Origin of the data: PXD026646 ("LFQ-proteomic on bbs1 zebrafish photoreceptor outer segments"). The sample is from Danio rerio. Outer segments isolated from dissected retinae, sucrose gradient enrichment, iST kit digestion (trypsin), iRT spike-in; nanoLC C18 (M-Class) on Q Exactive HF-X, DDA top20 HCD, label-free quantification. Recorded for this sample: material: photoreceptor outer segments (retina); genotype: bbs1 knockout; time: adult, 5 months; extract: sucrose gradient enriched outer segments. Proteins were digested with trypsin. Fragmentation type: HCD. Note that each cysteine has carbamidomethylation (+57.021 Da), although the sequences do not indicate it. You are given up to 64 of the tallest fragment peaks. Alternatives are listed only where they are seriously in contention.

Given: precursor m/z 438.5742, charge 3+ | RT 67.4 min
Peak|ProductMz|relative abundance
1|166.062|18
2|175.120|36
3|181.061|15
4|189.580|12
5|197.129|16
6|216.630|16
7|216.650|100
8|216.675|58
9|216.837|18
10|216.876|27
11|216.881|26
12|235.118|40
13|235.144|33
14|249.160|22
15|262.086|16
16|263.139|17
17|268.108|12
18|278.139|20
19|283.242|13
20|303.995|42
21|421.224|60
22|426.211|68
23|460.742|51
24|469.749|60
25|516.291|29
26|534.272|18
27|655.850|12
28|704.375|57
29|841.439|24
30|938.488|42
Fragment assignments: y(1)+ 175.120 | int(PH) 235.118 | a(2)+ 235.144 | b(2)+ 263.139 | y(7)++ 421.224 | y(8)-H2O++ 460.742 | y(8)++ 469.749 | y(4)+ 534.272 | y(6)+ 704.375 | y(7)+ 841.439 | y(8)+ 938.488
Ranked matches:
#1 VYIPHGLIMDR	0.99
Formula: C60H96N16O15S
Calculated mass: 1312.6962 Da
Error: +3.5 ppm
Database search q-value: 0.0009
Source protein: Hypoxanthine phosphoribosyltransferase (hprt1, Q7ZV49)
Location: 35-45
Species: Danio rerio
Residues whose order the peaks leave open: V1-Y2, G6-L7, I8-D10